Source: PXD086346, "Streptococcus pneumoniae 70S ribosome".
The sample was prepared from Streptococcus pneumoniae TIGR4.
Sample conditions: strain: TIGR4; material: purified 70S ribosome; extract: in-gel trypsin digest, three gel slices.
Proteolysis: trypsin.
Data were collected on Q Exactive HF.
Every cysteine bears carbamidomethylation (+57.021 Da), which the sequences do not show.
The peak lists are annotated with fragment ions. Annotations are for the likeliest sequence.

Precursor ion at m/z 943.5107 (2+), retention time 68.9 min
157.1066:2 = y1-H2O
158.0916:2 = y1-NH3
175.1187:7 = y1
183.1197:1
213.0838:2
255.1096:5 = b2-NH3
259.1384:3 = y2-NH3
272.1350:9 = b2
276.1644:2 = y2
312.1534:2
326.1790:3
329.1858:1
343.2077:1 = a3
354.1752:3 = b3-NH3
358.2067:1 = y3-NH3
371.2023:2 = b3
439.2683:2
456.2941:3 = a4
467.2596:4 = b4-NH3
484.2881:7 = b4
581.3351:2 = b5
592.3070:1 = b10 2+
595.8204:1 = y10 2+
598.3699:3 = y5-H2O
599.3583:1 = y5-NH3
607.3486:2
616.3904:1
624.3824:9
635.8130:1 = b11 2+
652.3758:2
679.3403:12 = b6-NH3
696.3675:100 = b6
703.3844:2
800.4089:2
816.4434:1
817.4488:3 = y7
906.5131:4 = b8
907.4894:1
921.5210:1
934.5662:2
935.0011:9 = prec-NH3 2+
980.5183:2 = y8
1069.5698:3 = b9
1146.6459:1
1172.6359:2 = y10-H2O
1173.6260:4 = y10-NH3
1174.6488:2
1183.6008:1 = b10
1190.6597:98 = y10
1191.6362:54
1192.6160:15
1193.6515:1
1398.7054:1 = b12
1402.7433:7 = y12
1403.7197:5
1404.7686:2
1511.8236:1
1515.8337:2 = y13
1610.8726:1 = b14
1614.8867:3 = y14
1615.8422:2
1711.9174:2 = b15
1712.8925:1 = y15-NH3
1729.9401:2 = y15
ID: RDVLPDPLYNSQLVTR, 99%
Modifications: none
Bonds covered: 13 of 15
Source protein: Small ribosomal subunit protein uS7 (rpsG, Q97SQ4)
Location: 10-25